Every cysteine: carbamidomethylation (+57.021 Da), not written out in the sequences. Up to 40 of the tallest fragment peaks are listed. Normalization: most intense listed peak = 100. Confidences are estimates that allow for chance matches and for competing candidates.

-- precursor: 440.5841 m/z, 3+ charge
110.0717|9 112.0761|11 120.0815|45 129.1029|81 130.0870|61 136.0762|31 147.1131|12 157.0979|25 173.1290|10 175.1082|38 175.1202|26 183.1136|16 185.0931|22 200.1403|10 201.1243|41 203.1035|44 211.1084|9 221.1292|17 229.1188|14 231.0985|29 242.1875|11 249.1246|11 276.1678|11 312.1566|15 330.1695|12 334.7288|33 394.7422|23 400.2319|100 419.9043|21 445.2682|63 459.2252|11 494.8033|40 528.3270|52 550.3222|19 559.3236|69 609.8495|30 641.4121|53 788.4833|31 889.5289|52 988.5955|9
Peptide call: TTEVTFLKPQR (confident)
Modifications: none; Precursor error: +4.5 ppm; Matched intensity: 74%; Bonds covered: 9 of 10; Protein: Protein cordon-bleu (COBL, O75128); Protein positions: 851-861; Protein's organism: Homo sapiens; Neutral mass: 1318.730 Da; Residues the ladder does not order: P9-Q10
Peak assignments:
110.0717|9[?] 112.0761|11[?] 120.0815|45[imm(F)] 129.1029|81[?] 130.0870|61[?] 136.0762|31[?] 147.1131|12[?] 157.0979|25[?] 173.1290|10[internal VT-28] 175.1082|38[a2] 175.1202|26[y1] 183.1136|16[internal VT-18] 185.0931|22[b2-18] 200.1403|10[?] 201.1243|41[internal VT] 203.1035|44[b2] 211.1084|9[internal EV-18] 221.1292|17[internal TF-28] 229.1188|14[internal EV] 231.0985|29[internal TE] 242.1875|11[internal LK] 249.1246|11[internal TF] 276.1678|11[?] 312.1566|15[internal TEV-18] 330.1695|12[internal TEV] 334.7288|33[?] 394.7422|23[y6(2+)] 400.2319|100[y3] 419.9043|21[?] 445.2682|63[y7(2+)] 459.2252|11[?] 494.8033|40[y8(2+)] 528.3270|52[y4] 550.3222|19[y9-18(2+)] 559.3236|69[y9(2+)] 609.8495|30[y10(2+)] 641.4121|53[y5] 788.4833|31[y6] 889.5289|52[y7] 988.5955|9[y8]

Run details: The biological source of the sample is Homo sapiens. Method used for fragmentation: HCD.